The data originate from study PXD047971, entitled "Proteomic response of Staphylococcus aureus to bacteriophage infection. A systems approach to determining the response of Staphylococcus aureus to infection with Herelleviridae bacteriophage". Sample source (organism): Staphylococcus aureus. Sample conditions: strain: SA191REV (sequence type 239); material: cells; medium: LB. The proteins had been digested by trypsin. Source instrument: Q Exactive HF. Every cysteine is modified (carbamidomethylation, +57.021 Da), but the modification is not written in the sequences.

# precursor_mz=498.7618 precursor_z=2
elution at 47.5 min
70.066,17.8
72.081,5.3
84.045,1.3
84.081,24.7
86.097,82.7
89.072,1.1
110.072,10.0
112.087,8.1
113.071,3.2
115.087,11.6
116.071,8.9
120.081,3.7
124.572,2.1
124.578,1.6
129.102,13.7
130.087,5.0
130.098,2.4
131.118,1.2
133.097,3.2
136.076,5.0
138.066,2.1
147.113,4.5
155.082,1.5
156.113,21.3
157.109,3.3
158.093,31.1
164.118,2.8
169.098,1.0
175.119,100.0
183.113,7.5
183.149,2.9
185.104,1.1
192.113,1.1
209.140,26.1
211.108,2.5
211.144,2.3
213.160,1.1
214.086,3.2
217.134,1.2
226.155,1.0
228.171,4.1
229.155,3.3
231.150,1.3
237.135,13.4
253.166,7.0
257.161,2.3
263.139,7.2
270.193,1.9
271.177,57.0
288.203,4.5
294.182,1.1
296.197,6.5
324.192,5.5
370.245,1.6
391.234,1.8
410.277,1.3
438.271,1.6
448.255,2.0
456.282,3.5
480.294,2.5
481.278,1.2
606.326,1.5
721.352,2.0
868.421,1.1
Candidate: KFDGTGPFK
Match confidence: 0.90
Modifications: none | Precursor error: +1.4 ppm | Backbone bonds with an ion: 7 of 8 | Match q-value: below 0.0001 | Protein match: Metal-staphylopine-binding protein CntA (cntA, A0A0H3JTL0) | Protein's organism: Staphylococcus aureus | Order taken from the database: G4-T5
Annotated peaks: 70.07 immonium P; 84.08 immonium K-NH3; 120.08 immonium F; 129.10 y1-H2O; 130.09 y1-NH3; 147.11 y1; 294.18 y2; 391.23 y3; 448.26 y4; 606.33 y6; 721.35 y7; 868.42 y8